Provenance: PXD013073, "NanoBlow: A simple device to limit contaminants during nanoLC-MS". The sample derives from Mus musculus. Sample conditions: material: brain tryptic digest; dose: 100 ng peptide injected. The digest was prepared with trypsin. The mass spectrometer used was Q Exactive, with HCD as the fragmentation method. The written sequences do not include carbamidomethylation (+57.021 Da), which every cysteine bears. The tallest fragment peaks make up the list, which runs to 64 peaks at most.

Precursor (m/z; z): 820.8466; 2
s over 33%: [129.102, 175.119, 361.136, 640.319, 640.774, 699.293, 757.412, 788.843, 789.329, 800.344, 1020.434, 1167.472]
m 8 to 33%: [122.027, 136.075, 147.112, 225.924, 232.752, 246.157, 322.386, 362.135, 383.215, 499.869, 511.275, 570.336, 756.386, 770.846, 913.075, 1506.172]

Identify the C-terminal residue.
R = arginine.

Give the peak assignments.
m/z 175.119: y1
m/z 246.157: y2
m/z 383.215: y3
m/z 511.275: y4
m/z 640.319: y5
m/z 800.344: y6
m/z 1020.434: y8
m/z 1167.472: y9
m/z 361.136: b4
m/z 788.843: p-CH4SO++
m/z 136.075: Y immonium

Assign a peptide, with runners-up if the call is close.
ASSDLM(+15.99)GYCEQHAR
Reliability: confident, 99%

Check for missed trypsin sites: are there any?
No missed sites.

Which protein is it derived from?
Guanine nucleotide-binding protein G(I)/G(S)/G(O) subunit gamma-7 (Gng7, Q61016), residues 31 to 44.

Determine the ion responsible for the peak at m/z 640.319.
m/z 640.319 is due to y5, that is, the last 5 residues (EQHAR), charge 1+.